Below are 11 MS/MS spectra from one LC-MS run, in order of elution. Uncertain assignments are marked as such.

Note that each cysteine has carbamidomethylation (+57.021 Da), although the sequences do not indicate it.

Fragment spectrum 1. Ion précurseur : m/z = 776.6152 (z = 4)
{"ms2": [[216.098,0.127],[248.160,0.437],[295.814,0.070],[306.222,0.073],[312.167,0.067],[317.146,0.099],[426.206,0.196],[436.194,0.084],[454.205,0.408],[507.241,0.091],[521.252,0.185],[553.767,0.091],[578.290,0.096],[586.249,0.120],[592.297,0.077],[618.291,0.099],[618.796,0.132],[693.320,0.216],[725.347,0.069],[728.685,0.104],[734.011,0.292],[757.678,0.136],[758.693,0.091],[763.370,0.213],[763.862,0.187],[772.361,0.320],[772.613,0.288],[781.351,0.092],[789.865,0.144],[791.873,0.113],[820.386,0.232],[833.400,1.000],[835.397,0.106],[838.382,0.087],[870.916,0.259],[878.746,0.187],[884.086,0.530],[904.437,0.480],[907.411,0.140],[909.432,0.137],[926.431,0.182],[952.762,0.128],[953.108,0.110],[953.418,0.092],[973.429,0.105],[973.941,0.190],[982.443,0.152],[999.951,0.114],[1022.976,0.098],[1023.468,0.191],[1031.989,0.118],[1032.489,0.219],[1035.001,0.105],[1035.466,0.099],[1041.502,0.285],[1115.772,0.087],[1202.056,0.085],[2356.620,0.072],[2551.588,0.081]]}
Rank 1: TNTHPGNANKAEQTGGPGGSSVHAP(ox)GATQDTK
Estimated probability: 0.70
Alternatives: none of these (0.30)
Peak annotations: 216.10 -> b2, 248.16 -> y2, 317.15 -> b3, 426.21 -> a4, 436.19 -> b4-H2O, 454.21 -> b4, 521.25 -> y10^2, 553.77 -> b11^2, 586.25 -> internal P(ox)GATQD, 592.30 -> y5, 618.29 -> b12^2, 618.80 -> b12^2+i, 734.01 -> b23^3, 757.68 -> b24^3, 763.37 -> y16^2, 772.36 -> parent-NH3^4, 772.61 -> parent-NH3^4+i, 781.35 -> b16-NH3^2, 789.87 -> b16^2, 791.87 -> y17^2, 820.39 -> y18^2, 833.40 -> y8, 838.38 -> b17^2, 870.92 -> y19^2, 884.09 -> y28^3, 904.44 -> y9, 907.41 -> b9, 926.43 -> y20-NH3^2, 952.76 -> b30^3, 973.43 -> b21-H2O^2, 973.94 -> b21-NH3^2, 982.44 -> b21^2, 1022.98 -> b22-H2O^2, 1023.47 -> y10-H2O, 1031.99 -> b22^2, 1032.49 -> b22^2+i, 1041.50 -> y10

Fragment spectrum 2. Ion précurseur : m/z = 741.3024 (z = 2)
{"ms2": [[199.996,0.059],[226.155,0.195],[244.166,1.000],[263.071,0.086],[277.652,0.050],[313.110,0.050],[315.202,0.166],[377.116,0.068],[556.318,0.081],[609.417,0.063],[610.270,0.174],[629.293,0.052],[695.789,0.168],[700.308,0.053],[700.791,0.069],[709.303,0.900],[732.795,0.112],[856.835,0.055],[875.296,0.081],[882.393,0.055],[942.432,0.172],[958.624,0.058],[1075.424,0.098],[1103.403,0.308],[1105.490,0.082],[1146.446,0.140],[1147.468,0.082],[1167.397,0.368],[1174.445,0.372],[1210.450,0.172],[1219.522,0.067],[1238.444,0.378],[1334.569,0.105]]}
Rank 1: M(ox)DNYGQQYEAPK, carrying a sodium ion in place of a proton (+21.982 Da) at an undetermined site
Estimated probability: 0.90
Peak annotations: 226.16 -> y2-H2O, 244.17 -> y2, 263.07 -> b2, 315.20 -> y3, 377.12 -> b3, 610.27 -> y10^2, 629.29 -> y5, 709.30 -> parent-CH4SO^2, 732.80 -> parent-NH3^2, 942.43 -> y8, 1103.40 -> b9-CH4SO, 1105.49 -> y9, 1167.40 -> b9, 1174.45 -> b10-CH4SO, 1210.45 -> a10, 1219.52 -> y10, 1238.44 -> b10, 1334.57 -> y11

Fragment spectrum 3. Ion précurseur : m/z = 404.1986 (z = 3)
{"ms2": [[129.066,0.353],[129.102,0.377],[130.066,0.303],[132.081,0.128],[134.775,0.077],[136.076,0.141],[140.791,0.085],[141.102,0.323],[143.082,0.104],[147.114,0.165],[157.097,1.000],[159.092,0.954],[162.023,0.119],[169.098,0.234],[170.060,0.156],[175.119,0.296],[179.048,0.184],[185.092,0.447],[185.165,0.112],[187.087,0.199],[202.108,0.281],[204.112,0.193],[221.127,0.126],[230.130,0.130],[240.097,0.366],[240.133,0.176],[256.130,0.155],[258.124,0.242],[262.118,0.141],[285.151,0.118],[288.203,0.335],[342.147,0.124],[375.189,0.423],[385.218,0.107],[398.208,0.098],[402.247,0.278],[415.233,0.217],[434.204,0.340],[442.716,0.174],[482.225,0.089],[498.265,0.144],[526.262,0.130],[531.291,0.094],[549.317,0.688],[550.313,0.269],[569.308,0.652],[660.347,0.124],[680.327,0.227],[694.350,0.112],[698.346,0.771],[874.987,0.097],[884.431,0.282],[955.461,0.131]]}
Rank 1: SPAAWEAT(-h2o)PGNK
Estimated probability: 0.90
Molecular formula: C54H79N15O17 | Share of listed intensity explained: 58% | Order not fixed by the main ion series: P9-N11
Peak annotations: 129.10 -> y1-H2O, 141.10 -> internal PA-CO, 143.08 -> internal AA, 147.11 -> y1, 157.10 -> a2, 159.09 -> imm(W), 169.10 -> internal PA, 185.09 -> b2, 230.13 -> internal AW-CO, 240.13 -> internal PAA, 256.13 -> b3, 258.12 -> internal AW, 285.15 -> y6^2, 375.19 -> y11^3, 398.21 -> y4-NH3, 415.23 -> y4, 434.20 -> y8-NH3^2, 442.72 -> y8^2, 498.27 -> y5, 569.31 -> y6, 680.33 -> y7-H2O, 698.35 -> y7, 884.43 -> y8, 955.46 -> y9

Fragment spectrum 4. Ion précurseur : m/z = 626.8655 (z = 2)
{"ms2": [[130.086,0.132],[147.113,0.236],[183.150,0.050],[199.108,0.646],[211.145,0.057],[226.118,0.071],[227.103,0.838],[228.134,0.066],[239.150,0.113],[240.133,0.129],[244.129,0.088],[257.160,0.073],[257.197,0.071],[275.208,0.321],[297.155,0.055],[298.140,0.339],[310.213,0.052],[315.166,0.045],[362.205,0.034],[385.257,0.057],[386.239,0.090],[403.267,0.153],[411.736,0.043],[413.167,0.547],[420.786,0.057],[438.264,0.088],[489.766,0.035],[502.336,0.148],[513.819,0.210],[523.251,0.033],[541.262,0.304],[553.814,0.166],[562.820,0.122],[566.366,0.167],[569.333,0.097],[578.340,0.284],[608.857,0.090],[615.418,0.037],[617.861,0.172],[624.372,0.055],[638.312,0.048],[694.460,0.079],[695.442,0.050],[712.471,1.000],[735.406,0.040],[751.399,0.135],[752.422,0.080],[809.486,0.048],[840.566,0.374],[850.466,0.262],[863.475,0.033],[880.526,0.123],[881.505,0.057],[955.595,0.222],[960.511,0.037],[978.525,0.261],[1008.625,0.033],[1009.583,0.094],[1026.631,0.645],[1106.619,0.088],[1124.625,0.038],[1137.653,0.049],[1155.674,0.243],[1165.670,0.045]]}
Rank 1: PEADKPIVQKK
Estimated probability: 0.99
Molecular formula: C56H97N15O17 | Share of listed intensity explained: 86% | Order not fixed by the main ion series: none
Peak annotations: 130.09 -> y1-NH3, 147.11 -> y1, 183.15 -> internal PI-CO, 199.11 -> a2, 211.15 -> internal PI, 227.10 -> b2, 228.13 -> internal VQ, 244.13 -> internal DK, 257.16 -> internal QK, 257.20 -> y2-H2O, 275.21 -> y2, 298.14 -> b3, 310.21 -> internal PIV, 315.17 -> internal ADK, 385.26 -> y3-H2O, 386.24 -> y3-NH3, 403.27 -> y3, 413.17 -> b4, 420.79 -> y7^2, 489.77 -> b9^2, 502.34 -> y4, 513.82 -> y9^2, 523.25 -> b5-H2O, 541.26 -> b5, 553.81 -> b10^2, 566.37 -> internal PIVQK, 569.33 -> y10-H2O^2, 578.34 -> y10^2, 615.42 -> y5, 617.86 -> parent-H2O^2, 638.31 -> b6, 695.44 -> y6-NH3, 712.47 -> y6, 751.40 -> b7, 840.57 -> y7, 850.47 -> b8, 955.60 -> y8, 960.51 -> b9-H2O, 978.53 -> b9, 1008.63 -> y9-H2O, 1026.63 -> y9, 1106.62 -> b10, 1137.65 -> y10-H2O, 1155.67 -> y10

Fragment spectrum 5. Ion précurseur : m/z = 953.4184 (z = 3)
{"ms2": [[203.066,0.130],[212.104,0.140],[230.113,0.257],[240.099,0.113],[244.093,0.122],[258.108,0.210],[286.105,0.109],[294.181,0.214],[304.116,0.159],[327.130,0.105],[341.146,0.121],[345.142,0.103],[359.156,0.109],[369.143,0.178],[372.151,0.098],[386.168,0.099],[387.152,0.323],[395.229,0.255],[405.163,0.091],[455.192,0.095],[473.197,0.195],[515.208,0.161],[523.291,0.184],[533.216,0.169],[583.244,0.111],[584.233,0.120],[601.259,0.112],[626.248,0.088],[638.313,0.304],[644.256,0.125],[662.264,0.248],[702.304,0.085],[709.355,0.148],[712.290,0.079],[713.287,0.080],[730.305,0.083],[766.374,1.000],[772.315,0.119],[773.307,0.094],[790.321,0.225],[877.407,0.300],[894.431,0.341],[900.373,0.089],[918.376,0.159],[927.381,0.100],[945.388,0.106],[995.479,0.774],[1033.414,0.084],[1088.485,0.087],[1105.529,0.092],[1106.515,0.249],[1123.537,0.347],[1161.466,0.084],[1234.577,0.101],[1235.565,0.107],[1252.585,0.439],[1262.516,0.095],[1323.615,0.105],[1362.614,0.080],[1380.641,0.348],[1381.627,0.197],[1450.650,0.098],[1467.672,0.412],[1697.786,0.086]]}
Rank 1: SDTTQEQGADQTQSGAEQTQGADQTFK isolated at M+1
Estimated probability: 0.99
Molecular formula: C113H177N35O52 | Share of listed intensity explained: 85% | Order not fixed by the main ion series: S1-D2, G8-A9, F26-K27
Peak annotations: 203.07 -> b2, 212.10 -> internal TQ-H2O, 230.11 -> internal TQ, 240.10 -> internal QE-H2O, 244.09 -> internal DQ, 258.11 -> internal QE, 286.11 -> b3-H2O, 294.18 -> y2, 304.12 -> b3, 327.13 -> internal DQT-H2O, 341.15 -> internal TQE-H2O, 345.14 -> internal DQT, 359.16 -> internal TQE, 372.15 -> internal QGAD, 386.17 -> internal QEQ, 387.15 -> b4-H2O, 395.23 -> y3, 405.16 -> b4, 473.20 -> internal DQTQ, 515.21 -> b5-H2O, 523.29 -> y4, 533.22 -> b5, 638.31 -> y5, 644.26 -> b6-H2O, 662.26 -> b6, 709.36 -> y6, 766.37 -> y7, 772.32 -> b7-H2O, 790.32 -> b7, 877.41 -> y8-NH3, 894.43 -> y8, 900.37 -> b9-H2O, 918.38 -> b9, 995.48 -> y9, 1033.41 -> b10, 1105.53 -> y10-H2O, 1106.52 -> y10-NH3, 1123.54 -> y10, 1161.47 -> b11, 1234.58 -> y11-H2O, 1235.57 -> y11-NH3, 1252.59 -> y11, 1262.52 -> b12, 1323.62 -> y12, 1362.61 -> y13-H2O, 1380.64 -> y13, 1450.65 -> y14-NH3, 1467.67 -> y14

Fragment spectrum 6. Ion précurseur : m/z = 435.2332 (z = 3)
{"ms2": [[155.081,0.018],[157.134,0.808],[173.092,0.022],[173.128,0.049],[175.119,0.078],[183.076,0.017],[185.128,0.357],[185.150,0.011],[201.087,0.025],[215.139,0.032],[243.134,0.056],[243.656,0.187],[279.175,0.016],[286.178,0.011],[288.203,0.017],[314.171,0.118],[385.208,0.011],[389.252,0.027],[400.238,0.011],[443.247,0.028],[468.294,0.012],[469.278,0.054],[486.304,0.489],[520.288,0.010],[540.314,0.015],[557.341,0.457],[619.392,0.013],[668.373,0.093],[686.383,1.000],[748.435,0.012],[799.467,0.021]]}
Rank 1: GCGRALEAPTLR isolated at M+3
Estimated probability: 0.99
Molecular formula: C53H93N19O17S | Share of listed intensity explained: 96% | Order not fixed by the main ion series: G1-A5
Peak annotations: 157.13 -> internal AL-CO, 173.09 -> internal EA-CO, 175.12 -> y1, 183.08 -> internal EA-H2O, 185.13 -> internal AL, 201.09 -> internal EA, 215.14 -> internal TL, 243.13 -> internal LE, 243.66 -> y4^2, 279.18 -> y5^2, 288.20 -> y2, 314.17 -> internal ALE, 385.21 -> internal ALEA, 389.25 -> y3, 400.24 -> y7^2, 468.29 -> y4-H2O, 469.28 -> y4-NH3, 486.30 -> y4, 540.31 -> y5-NH3, 557.34 -> y5, 668.37 -> y6-H2O, 686.38 -> y6, 799.47 -> y7

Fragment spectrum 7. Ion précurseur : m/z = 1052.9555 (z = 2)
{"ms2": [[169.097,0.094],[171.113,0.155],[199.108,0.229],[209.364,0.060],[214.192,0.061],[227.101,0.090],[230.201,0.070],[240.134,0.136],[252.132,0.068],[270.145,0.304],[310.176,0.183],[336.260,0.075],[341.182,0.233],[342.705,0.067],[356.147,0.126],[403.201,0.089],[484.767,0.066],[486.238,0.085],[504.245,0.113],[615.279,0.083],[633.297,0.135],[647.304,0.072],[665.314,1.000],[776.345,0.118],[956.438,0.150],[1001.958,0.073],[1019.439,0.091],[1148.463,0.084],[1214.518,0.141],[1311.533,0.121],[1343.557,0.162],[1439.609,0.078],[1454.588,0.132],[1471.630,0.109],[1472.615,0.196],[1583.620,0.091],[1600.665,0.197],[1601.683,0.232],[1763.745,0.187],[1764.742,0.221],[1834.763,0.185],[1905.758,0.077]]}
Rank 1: TPAAYEQEEEYQPEEYK isolated at M+1
Estimated probability: 0.99
Molecular formula: C93H130N20O36 | Share of listed intensity explained: 83% | Order not fixed by the main ion series: T1-P2, P13-E15, Y16-K17
Peak annotations: 169.10 -> internal PA, 171.11 -> a2, 199.11 -> b2, 227.10 -> internal PE, 240.13 -> internal PAA, 252.13 -> b3-H2O, 270.15 -> b3, 310.18 -> y2, 341.18 -> b4, 356.15 -> internal PEE, 486.24 -> b5-H2O, 504.25 -> b5, 615.28 -> b6-H2O, 633.30 -> b6, 647.30 -> y5-H2O, 665.31 -> y5, 776.35 -> y6-NH3, 956.44 -> y7, 1019.44 -> b9, 1148.46 -> b10, 1214.52 -> y9, 1311.53 -> b11, 1343.56 -> y10, 1439.61 -> b12, 1454.59 -> y11-NH3, 1471.63 -> y11, 1583.62 -> y12-NH3, 1600.67 -> y12, 1763.75 -> y13, 1764.74 -> y13+i, 1834.76 -> y14

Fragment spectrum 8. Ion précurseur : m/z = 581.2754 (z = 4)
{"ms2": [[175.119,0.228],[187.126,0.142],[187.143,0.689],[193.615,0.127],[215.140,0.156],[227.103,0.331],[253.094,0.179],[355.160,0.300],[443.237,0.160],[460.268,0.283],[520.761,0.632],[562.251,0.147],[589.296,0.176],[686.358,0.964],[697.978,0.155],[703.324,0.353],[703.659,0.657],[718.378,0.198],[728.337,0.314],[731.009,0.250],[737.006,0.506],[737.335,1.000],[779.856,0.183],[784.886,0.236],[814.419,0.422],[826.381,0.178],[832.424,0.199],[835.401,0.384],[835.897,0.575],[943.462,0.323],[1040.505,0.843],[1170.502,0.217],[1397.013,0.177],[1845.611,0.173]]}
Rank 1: LTADN(deam)HTLYDHPEQPEVWR
Estimated probability: 0.90
Molecular formula: C103H148N28O34 | Share of listed intensity explained: 82% | Order not fixed by the main ion series: A3-H6, Y9-D10, P15-E16, V17-W18
Peak annotations: 175.12 -> y1, 187.14 -> a2, 215.14 -> b2, 227.10 -> internal PE, 253.09 -> internal N(deam)H, 355.16 -> internal PEQ, 443.24 -> y3-NH3, 460.27 -> y3, 520.76 -> y8^2, 589.30 -> y9^2, 686.36 -> y5, 703.32 -> y17^3, 703.66 -> y17^3+i, 728.34 -> y11^2, 737.01 -> y18^3, 737.34 -> y18^3+i, 784.89 -> y12^2, 814.42 -> y6, 835.40 -> y13^2, 835.90 -> y13^2+i, 943.46 -> y7, 1040.51 -> y8

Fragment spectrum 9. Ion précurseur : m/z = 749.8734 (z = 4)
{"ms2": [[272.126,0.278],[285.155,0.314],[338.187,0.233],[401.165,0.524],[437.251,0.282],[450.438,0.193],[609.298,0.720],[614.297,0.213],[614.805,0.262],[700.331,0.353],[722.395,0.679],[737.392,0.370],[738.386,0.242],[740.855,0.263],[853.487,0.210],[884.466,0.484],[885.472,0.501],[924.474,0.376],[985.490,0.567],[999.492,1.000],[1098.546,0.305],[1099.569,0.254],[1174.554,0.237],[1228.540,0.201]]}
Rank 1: VHLGQWQKGATYQVGDEVDFKGDVYR isolated at M+1
Estimated probability: 0.90
Molecular formula: C135H199N37O41 | Share of listed intensity explained: 64% | Order not fixed by the main ion series: V1-V14, G15-D16, G22-D23, Y25-R26
Peak annotations: 272.13 -> internal VGD, 285.16 -> internal QVG, 338.19 -> y2, 401.17 -> internal VGDE, 437.25 -> y3, 609.30 -> y5, 614.30 -> y10^2, 700.33 -> y12^2, 737.39 -> y6, 740.86 -> y13-H2O^2, 884.47 -> y7, 885.47 -> y7+i, 999.49 -> y8, 1098.55 -> y9

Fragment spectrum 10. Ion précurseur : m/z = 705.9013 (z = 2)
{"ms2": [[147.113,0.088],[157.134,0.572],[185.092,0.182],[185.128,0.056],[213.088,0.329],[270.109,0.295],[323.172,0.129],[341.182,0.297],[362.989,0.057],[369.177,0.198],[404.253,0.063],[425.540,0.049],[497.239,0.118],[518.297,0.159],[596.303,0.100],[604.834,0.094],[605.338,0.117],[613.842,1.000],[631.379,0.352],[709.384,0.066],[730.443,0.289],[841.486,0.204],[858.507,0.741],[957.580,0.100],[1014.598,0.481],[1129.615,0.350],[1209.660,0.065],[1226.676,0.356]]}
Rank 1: ALPDGVQVLNSGIK
Estimated probability: 0.99
Molecular formula: C62H107N17O20 | Share of listed intensity explained: 91% | Order not fixed by the main ion series: A1-L2, S11-I13
Peak annotations: 147.11 -> y1, 157.13 -> a2, 185.09 -> internal PD-CO, 185.13 -> b2, 213.09 -> internal PD, 270.11 -> internal PDG, 369.18 -> internal PDGV, 404.25 -> y4, 497.24 -> internal PDGVQ, 518.30 -> y5, 596.30 -> internal PDGVQV, 604.83 -> y12-H2O^2, 605.34 -> y12-NH3^2, 613.84 -> y12^2, 631.38 -> y6, 730.44 -> y7, 841.49 -> y8-NH3, 858.51 -> y8, 957.58 -> y9, 1014.60 -> y10, 1129.62 -> y11, 1209.66 -> y12-NH3, 1226.68 -> y12

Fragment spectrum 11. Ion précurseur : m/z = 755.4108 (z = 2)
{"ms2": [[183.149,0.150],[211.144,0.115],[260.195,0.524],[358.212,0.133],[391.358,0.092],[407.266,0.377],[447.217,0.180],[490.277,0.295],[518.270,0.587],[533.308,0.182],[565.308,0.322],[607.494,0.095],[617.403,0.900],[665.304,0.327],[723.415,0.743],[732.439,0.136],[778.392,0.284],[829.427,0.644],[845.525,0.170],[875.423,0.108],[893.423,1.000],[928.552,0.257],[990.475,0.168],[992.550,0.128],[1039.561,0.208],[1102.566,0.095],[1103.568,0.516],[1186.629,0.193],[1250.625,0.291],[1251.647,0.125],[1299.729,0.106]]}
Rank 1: ID(-h2o)GLHM(ox)IDPIFLK
Estimated probability: 0.85
Alternatives: none of these (0.15)
Molecular formula: C71H112N16O18S | Share of listed intensity explained: 96% | Order not fixed by the main ion series: I1-D2, G3-L4, L12-K13
Peak annotations: 183.15 -> internal PI-CO, 211.14 -> internal PI, 260.20 -> y2, 358.21 -> internal PIF, 407.27 -> y3, 447.22 -> b8^2, 490.28 -> a5, 518.27 -> b5, 533.31 -> y9-CH4SO^2, 565.31 -> y9^2, 617.40 -> y5, 665.30 -> b6, 723.42 -> parent-CH4SO^2, 732.44 -> y6, 778.39 -> b7, 829.43 -> b8-CH4SO, 845.53 -> y7, 875.42 -> b8-H2O, 893.42 -> b8, 928.55 -> y8-CH4SO, 990.48 -> b9, 992.55 -> y8, 1039.56 -> b10-CH4SO, 1103.57 -> b10, 1186.63 -> b11-CH4SO, 1250.63 -> b11, 1299.73 -> y11

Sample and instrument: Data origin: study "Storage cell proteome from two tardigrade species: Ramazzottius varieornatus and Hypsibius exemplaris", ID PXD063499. Species listed for the study: Ramazzottius varieornatus and Hypsibius exemplaris. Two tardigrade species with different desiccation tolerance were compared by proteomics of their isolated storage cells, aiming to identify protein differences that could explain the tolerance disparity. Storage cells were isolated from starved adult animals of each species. Sample conditions: material: storage cells; treatment: starved 48 h. Proteolysis was carried out with trypsin. Precursors were fragmented using HCD; instrument: Orbitrap Exploris 480.